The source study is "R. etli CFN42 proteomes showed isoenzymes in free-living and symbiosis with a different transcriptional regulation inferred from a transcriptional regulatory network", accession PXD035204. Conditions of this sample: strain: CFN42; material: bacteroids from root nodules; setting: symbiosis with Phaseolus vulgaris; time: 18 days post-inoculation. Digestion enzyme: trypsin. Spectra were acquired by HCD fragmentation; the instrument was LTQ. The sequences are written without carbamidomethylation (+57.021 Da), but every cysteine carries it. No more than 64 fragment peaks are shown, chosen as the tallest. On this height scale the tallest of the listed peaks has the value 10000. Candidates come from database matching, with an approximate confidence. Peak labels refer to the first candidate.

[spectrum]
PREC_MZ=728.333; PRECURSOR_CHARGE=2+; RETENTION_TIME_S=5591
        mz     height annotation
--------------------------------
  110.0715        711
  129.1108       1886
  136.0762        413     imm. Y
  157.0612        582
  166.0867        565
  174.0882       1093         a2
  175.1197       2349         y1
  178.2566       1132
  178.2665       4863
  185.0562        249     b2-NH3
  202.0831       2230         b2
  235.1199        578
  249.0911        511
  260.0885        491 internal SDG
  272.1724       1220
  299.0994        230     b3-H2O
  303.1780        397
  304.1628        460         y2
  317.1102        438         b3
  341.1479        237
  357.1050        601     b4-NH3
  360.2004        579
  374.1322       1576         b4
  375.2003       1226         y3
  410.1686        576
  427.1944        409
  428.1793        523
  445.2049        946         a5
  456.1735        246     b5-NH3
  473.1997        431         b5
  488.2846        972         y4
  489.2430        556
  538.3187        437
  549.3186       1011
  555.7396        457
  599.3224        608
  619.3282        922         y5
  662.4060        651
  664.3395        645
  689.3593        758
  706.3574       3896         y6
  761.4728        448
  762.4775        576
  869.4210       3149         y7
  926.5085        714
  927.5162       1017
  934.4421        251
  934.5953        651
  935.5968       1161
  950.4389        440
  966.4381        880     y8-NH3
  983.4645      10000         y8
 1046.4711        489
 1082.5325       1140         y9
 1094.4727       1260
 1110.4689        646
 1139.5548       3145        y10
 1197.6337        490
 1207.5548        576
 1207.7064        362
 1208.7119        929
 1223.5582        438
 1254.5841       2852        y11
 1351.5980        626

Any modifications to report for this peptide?
No, there is none to report.

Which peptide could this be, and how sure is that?
1. NSDGVNYSMLAER: 99%

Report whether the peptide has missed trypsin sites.
None present.

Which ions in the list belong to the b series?
b2, b3, b4 and b5.